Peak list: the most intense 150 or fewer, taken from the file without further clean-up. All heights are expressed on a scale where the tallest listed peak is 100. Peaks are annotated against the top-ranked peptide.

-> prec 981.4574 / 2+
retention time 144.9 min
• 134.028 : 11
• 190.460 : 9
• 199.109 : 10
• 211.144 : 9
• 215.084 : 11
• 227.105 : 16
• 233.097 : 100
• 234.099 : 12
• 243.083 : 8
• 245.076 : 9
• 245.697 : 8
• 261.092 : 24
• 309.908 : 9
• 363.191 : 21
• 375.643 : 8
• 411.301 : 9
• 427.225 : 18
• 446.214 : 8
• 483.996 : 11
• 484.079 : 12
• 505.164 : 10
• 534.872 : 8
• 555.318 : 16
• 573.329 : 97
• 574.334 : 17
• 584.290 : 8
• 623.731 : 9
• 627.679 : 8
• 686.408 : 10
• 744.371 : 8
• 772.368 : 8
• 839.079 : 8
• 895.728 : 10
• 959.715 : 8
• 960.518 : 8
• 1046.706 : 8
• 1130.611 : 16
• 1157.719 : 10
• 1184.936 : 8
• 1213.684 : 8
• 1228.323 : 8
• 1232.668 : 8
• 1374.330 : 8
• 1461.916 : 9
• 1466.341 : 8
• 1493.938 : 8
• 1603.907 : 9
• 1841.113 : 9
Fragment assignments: 363.191 = y3; 573.329 = y5; 686.408 = y6; 960.518 = y8; 1130.611 = y10; 261.092 = b2; 505.164 = b4; 555.318 = y5-18; 243.083 = b2-18; 134.028 = a1; 233.097 = a2; 199.109 = int PE-28; 211.144 = int LP; 227.105 = int PE; 427.225 = int PLTD; 234.099 = a2 isotope; 574.334 = y5 isotope
Assignment: C[Carboxymethyl]VEDPETGLC[Carboxymethyl]LLPLTDK
Confidence in the match: 90%
PTMs: carboxymethylation on C1 and carboxymethylation on C10 | Matched intensity: 60% | Backbone bonds with an ion: 7 of 16 | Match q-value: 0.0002 | Source protein: Plectin (PLEC, Q15149) | Precursor neutral mass: 1960.900 Da | Residues whose order the peaks leave open: C1-V2, E3-D4, P5-T7, G8-L9, C10-L11, P13-L14, T15-K17

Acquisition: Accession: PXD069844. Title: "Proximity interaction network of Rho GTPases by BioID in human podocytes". organism=Homo sapiens. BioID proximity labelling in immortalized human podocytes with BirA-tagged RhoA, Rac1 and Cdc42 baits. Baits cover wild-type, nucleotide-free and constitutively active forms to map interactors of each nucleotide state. Sample details: material: immortalized podocytes, streptavidin pulldown; treatment: BioID bait Cdc42; genotype: nucleotide-free mutant. The protease used was trypsin. The instrument was Orbitrap Fusion.